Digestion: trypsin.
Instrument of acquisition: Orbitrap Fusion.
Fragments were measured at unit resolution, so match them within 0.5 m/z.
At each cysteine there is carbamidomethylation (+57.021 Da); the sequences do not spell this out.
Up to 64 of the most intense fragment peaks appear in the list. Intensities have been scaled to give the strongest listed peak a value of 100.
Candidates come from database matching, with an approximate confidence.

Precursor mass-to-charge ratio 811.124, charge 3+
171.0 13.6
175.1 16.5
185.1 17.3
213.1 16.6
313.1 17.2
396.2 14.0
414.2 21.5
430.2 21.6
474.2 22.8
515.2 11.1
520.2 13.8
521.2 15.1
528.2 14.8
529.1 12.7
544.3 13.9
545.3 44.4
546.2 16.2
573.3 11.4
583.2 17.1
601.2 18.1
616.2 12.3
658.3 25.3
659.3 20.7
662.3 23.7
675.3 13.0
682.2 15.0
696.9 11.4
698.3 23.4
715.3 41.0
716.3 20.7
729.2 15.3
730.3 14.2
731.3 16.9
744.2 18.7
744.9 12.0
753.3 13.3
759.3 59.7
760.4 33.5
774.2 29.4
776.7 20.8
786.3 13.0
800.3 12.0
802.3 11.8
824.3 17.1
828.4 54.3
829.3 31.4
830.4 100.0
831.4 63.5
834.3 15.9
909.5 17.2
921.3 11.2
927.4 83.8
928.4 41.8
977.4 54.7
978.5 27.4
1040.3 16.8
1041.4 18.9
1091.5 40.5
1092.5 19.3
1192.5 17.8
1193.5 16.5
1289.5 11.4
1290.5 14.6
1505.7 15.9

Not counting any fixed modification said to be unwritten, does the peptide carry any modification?
Negative.

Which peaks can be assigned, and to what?
175.1	y1 +R
474.2	y4 +SVI
545.3	y5 +A
658.3	y6 +I
759.3	y7 +T
830.4	y8 +A
977.4	y9 +F
1091.5	y10 +N
1192.5	y11 +T
753.3	y14^2 +PTN
802.3	y15^2 +V
414.2	b4
515.2	b5 +T
616.2	b6 +T
715.3	b7 +V
828.4	b8 +L
927.4	b9 +V
396.2	b4-18
698.3	b7-17
909.5	b9-18
662.3	b13-17^2 or b13-18^2
546.2	y5 iso1
716.3	b7 iso1
760.4	y7 iso1
829.3	b8 iso1
831.4	y8 iso1
928.4	b9 iso1
978.5	y9 iso1
1092.5	y10 iso1
1193.5	y11 iso1

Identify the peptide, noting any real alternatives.
KVEGTTVLVPTNTNFATIASVIR (almost certain, 99%)